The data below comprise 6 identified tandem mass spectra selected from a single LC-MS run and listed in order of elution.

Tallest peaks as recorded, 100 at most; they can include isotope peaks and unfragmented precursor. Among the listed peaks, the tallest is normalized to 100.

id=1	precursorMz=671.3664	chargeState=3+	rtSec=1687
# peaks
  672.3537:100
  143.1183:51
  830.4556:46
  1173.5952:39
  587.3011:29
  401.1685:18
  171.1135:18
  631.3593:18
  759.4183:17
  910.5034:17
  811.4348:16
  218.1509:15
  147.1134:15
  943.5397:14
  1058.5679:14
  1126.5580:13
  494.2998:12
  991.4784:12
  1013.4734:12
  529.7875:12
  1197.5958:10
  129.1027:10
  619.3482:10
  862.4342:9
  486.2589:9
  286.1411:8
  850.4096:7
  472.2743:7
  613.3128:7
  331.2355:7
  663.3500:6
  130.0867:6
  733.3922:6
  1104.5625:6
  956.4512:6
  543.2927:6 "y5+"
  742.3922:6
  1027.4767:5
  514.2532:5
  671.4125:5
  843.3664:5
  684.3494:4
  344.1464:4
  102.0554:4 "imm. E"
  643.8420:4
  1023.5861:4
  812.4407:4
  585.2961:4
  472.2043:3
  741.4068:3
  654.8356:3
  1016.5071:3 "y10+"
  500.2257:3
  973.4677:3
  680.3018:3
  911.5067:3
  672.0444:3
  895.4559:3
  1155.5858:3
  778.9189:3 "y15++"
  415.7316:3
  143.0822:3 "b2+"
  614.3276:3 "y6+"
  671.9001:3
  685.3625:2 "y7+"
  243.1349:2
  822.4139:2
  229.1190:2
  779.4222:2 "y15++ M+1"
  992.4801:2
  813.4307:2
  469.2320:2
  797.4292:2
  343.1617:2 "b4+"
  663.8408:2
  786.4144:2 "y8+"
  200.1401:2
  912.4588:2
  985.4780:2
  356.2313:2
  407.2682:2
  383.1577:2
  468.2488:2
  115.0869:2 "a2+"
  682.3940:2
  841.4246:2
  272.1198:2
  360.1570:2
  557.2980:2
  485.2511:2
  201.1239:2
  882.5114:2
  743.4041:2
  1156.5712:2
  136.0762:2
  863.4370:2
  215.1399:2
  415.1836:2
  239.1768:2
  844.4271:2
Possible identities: {"AAEALAVLEKTETAAPEAAR": "90%"}
Probable second peptide in the scan: KLNPATGEVLEENPDFLK [z=3] - 147.11 is y1+, 356.23 is b3+, 407.27 is y3+, 619.35 is y5+, 682.39 is b7+, 733.39 is y6+, 811.43 is b8+, 862.43 is y7+, 910.50 is b9+, 991.48 is y8+, 1023.59 is b10+, 1104.56 is y9+

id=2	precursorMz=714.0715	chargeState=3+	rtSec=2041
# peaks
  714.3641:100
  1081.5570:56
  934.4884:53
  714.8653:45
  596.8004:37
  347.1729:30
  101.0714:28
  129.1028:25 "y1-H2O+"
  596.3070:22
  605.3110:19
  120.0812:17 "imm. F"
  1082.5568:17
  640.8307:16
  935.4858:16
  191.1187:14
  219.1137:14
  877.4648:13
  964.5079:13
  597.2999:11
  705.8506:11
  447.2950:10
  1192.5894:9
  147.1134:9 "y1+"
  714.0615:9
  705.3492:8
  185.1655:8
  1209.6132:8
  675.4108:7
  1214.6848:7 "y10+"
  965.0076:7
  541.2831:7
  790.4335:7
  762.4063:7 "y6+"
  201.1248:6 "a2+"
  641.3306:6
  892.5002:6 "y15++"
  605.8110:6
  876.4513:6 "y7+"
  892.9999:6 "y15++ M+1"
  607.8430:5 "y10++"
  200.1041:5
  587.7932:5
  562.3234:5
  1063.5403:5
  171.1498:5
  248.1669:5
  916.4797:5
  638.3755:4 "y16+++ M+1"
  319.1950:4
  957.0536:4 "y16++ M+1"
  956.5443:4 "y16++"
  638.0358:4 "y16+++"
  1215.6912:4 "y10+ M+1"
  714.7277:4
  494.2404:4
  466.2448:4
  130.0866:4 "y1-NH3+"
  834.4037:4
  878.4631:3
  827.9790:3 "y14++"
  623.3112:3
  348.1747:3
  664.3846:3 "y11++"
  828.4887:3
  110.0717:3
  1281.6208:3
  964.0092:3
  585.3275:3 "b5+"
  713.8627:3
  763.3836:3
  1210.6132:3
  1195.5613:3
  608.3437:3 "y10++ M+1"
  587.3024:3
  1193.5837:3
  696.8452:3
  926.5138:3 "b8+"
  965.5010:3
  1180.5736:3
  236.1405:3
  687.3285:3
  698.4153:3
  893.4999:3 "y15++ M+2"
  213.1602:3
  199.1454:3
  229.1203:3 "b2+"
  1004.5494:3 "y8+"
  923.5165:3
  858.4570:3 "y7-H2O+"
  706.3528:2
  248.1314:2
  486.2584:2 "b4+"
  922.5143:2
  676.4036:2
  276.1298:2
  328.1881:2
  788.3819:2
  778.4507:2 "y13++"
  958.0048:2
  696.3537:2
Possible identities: {"DIKEVVELPLKNPELFEK": "90%"}

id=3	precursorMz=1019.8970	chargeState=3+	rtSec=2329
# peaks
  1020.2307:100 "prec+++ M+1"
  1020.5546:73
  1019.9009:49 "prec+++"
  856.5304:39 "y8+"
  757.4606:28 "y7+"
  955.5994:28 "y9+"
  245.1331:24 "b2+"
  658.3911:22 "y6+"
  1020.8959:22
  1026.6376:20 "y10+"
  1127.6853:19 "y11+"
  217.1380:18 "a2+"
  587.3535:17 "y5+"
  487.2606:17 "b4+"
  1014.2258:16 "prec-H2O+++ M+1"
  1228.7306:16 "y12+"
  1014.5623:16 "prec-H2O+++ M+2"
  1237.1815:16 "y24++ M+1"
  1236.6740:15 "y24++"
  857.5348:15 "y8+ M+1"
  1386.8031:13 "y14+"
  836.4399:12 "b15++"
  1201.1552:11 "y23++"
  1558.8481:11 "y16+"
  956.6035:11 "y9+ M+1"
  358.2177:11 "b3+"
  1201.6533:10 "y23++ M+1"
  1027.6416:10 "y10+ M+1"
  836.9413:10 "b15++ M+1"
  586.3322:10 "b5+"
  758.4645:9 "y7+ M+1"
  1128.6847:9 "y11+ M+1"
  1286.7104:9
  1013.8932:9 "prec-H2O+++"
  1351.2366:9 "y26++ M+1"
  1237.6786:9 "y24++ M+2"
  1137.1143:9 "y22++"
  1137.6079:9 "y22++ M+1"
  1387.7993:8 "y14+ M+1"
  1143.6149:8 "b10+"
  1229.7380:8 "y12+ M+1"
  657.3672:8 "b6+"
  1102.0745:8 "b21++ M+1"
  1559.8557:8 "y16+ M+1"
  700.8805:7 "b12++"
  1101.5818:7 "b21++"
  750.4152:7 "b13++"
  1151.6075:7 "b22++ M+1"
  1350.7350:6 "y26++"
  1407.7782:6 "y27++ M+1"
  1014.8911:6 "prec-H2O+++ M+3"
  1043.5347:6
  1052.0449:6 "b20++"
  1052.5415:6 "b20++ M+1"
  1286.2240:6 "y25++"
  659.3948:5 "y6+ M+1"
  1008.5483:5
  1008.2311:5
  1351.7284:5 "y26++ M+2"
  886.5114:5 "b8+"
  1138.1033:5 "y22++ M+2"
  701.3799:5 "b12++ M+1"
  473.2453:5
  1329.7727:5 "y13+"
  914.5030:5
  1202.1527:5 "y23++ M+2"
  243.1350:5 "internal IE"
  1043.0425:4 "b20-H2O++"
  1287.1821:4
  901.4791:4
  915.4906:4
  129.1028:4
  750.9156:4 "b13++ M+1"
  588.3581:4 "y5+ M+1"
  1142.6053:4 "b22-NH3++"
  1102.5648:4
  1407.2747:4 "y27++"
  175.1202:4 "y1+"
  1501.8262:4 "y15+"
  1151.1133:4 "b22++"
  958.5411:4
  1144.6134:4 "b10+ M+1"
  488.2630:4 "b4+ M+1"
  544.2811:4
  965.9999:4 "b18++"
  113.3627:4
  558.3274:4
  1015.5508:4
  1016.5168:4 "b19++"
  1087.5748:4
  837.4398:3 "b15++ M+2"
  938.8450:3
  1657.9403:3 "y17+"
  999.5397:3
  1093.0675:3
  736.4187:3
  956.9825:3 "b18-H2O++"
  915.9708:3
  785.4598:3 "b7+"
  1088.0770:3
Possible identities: {"MLIEVAKTQEKEVGDGTTTAVVVAGELLR": "99%"}

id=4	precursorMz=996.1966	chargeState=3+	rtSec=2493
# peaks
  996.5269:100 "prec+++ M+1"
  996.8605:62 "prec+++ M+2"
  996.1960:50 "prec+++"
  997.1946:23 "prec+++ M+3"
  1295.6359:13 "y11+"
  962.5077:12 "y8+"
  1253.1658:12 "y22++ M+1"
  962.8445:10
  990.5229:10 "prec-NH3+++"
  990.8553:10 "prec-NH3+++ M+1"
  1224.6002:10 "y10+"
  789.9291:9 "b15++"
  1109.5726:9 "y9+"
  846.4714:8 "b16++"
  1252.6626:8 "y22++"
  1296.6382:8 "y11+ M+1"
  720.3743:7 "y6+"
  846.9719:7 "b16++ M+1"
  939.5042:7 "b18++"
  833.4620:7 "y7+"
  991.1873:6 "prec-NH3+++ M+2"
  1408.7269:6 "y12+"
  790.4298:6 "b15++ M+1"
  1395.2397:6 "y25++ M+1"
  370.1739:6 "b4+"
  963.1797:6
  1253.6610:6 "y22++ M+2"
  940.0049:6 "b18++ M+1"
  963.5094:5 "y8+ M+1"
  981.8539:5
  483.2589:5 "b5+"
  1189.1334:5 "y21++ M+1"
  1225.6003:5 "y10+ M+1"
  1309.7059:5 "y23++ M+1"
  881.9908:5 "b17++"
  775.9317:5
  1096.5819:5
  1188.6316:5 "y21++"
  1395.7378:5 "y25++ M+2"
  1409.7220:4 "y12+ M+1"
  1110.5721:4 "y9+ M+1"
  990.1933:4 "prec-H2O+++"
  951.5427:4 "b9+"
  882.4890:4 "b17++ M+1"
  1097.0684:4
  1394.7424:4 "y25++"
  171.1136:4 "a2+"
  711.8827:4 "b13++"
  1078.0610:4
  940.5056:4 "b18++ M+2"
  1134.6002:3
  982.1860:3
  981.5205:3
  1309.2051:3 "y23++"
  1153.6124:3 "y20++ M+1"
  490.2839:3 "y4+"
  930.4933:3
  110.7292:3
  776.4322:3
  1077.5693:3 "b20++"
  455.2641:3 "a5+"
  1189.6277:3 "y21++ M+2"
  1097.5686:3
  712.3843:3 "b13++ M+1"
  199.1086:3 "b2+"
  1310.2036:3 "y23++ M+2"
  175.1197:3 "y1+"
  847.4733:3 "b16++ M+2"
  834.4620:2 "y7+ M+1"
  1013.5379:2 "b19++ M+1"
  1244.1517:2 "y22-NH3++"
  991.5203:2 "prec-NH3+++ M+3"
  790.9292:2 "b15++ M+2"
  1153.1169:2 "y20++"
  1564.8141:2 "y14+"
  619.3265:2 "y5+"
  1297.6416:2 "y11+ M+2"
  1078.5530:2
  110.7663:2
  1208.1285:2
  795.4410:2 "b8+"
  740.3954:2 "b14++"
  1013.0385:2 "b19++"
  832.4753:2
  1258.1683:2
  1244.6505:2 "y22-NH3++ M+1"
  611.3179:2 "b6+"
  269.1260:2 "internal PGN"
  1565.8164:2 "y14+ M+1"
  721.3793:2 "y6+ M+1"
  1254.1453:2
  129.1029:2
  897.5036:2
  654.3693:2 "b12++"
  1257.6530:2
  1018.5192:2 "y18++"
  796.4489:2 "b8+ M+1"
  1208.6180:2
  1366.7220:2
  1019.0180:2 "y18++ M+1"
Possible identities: {"TPGNIQAIRPMKDGVIADFEITEAMLR": "99%"}

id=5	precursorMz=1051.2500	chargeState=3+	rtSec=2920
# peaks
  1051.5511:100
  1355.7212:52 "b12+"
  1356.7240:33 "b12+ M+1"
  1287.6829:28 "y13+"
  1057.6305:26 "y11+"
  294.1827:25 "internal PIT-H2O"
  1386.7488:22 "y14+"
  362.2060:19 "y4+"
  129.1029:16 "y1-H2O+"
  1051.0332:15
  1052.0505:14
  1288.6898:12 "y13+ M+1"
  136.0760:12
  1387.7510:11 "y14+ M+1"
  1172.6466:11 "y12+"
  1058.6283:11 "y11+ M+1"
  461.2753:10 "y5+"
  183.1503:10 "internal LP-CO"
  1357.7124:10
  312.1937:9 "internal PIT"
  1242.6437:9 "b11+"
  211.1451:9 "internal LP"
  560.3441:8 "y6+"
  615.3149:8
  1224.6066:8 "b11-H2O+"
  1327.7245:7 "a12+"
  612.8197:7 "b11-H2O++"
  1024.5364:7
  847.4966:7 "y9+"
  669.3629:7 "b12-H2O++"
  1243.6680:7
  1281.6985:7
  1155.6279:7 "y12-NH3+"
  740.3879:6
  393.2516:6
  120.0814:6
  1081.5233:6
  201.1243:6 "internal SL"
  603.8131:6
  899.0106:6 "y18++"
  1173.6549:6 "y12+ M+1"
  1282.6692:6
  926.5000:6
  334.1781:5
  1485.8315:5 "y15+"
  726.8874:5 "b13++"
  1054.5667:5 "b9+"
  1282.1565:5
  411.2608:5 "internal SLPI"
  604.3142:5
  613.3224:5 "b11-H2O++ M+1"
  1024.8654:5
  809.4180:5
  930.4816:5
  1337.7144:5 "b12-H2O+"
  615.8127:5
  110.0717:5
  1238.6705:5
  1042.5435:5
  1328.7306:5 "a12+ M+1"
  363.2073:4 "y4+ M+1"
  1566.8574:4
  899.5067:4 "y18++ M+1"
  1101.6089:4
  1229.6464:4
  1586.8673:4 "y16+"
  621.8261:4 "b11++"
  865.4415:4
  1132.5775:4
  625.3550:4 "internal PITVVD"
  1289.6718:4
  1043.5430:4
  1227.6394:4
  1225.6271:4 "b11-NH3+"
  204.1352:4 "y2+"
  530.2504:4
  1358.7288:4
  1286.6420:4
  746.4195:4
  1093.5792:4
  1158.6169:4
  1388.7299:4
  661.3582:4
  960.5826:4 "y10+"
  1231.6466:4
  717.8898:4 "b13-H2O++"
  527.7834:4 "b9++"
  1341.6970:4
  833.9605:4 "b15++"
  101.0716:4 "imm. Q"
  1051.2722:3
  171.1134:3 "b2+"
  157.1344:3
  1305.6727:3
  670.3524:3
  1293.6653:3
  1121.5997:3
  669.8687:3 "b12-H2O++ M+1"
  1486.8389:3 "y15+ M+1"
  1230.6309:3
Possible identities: {"GLDQLLREETSLPITVVDDPLSTVVVGTGK": "99%"}

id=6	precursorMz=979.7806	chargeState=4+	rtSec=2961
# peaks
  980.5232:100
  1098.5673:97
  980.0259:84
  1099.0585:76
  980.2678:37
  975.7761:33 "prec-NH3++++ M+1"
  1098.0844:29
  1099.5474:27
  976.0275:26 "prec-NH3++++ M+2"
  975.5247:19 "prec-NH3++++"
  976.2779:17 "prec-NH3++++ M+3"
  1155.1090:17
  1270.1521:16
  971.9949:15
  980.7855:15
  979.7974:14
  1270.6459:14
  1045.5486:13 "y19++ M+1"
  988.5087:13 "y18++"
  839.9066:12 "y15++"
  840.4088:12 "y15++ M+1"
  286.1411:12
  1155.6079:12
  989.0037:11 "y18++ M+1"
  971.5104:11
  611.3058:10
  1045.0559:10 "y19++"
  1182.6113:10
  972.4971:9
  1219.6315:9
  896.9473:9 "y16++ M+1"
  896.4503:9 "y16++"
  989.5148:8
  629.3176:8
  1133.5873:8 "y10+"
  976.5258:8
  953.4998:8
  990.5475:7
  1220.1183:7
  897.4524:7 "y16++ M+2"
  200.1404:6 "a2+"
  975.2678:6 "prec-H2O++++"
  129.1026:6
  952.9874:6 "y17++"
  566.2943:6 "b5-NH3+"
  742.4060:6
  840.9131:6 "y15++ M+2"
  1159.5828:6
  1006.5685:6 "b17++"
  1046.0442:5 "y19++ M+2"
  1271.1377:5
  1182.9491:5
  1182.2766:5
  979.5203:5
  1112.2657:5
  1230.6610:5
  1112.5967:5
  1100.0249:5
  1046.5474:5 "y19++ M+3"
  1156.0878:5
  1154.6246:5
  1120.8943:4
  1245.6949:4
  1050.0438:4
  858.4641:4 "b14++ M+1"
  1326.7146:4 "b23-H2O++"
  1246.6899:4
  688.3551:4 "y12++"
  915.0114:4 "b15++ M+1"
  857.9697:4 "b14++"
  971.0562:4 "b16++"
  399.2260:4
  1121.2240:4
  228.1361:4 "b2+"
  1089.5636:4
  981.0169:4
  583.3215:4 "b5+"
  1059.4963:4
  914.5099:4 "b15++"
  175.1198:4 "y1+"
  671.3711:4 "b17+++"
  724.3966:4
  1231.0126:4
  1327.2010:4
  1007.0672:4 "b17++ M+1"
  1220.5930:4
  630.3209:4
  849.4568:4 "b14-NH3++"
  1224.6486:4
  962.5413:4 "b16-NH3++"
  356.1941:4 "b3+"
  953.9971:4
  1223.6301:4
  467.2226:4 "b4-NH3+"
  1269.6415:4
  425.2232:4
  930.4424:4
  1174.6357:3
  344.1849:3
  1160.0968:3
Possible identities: {"QVQQVLQKYKDLQDIIAILGMDELSDEDKLTVAR": "90%"}
Probable second peptide in the scan: ADVLTELPGVGPSTADKLIEGGYLDFMK [z=3] - 286.14 is b3+, 399.23 is b4+, 425.22 is y3+, 629.32 is b6+, 742.41 is b7+, 930.44 is y8+

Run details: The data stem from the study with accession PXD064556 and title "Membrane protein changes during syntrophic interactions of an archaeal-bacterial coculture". The study's record names Nitratidesulfovibrio vulgaris str. Hildenborough and Methanococcus maripaludis S2. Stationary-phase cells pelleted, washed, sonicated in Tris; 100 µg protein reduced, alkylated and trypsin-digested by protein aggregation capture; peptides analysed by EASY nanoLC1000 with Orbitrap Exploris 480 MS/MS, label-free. Experimental condition: material: whole cells; medium: CCMA medium, anaerobic, 37 °C; time: stationary phase. Digestion: trypsin. Spectra were acquired by HCD fragmentation; the instrument was Orbitrap Exploris 480.